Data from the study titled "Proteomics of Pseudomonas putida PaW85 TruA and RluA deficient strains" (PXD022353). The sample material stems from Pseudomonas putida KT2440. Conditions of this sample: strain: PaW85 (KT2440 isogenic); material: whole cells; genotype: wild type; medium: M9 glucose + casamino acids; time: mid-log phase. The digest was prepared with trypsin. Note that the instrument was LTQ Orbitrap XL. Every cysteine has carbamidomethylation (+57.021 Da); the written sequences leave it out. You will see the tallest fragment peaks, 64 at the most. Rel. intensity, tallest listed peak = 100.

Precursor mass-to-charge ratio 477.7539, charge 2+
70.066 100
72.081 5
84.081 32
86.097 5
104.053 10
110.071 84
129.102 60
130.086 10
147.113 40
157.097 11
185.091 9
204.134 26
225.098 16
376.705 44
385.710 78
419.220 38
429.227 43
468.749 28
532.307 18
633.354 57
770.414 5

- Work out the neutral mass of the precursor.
  In daltons, 953.493, from (m/z − 1.00728) × 2.

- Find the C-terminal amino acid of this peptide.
  Lysine [K].

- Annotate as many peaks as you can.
  147.113: y1+ +K | 204.134: y2+ +G | 419.220: y4+ +SQ | 532.307: y5+ +I | 633.354: y6+ +T | 770.414: y7+ +H | 385.710: y7++ | 429.227: y8++ +S | 185.091: b2+ +PS | 129.102: y1-H2O+ | 130.086: y1-NH3+ | 376.705: y7-H2O++ | 157.097: a2+ | 468.749: p-H2O++ | 225.098: internal-SH | 70.066: immonium P | 84.081: immonium K-NH3 | 86.097: immonium L/I | 110.071: immonium H

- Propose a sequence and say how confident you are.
  1. PSHTISQGK: 99%

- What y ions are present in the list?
  y1, y2, y4, y5, y6, y7 and y8.

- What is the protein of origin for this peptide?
  D-hydantoinase/dihydropyrimidinase (dht, Q59699), residues 427 to 435; it is shared, with other genes numbering 8.

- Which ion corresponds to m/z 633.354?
  The ion observed at m/z 633.354 is y6+. It represents the last 6 residues (TISQGK), charge 1+.